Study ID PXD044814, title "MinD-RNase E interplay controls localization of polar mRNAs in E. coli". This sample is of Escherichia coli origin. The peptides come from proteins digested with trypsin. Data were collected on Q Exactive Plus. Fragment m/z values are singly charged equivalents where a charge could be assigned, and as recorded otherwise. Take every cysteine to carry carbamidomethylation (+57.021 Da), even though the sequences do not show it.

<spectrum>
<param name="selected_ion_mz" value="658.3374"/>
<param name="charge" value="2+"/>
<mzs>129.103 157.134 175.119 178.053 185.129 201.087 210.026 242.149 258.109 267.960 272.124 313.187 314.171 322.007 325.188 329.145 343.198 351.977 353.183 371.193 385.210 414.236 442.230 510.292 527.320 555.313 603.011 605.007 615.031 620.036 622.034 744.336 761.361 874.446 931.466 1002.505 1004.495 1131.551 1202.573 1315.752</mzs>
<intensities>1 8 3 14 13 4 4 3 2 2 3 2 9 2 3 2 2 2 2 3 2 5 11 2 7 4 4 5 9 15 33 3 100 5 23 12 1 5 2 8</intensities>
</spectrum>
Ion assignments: 175.119 y(1), 761.361 y(6), 874.446 y(7), 931.466 y(8), 1002.505 y(9), 1131.551 y(10), 185.129 b(2), 314.171 b(3), 385.210 b(4), 442.230 b(5), 555.313 b(6), 744.336 y(6)-NH3, 157.134 a(2), 414.236 a(5), 527.320 a(6), 201.087 internal AE, 242.149 internal AGI, 258.109 internal EAG, 272.124 internal AEA, 329.145 internal AEAG, 371.193 internal EAGI
Candidate peptides: {"LAEAGIPTQMER": 0.99}
Mods: none
Precursor error: +0.0 ppm
Matched intensity: 67%
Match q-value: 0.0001
Source protein: Phosphoribosylaminoimidazole-succinocarboxamide synthase (purC, P0A7D9)
Residues: 61-72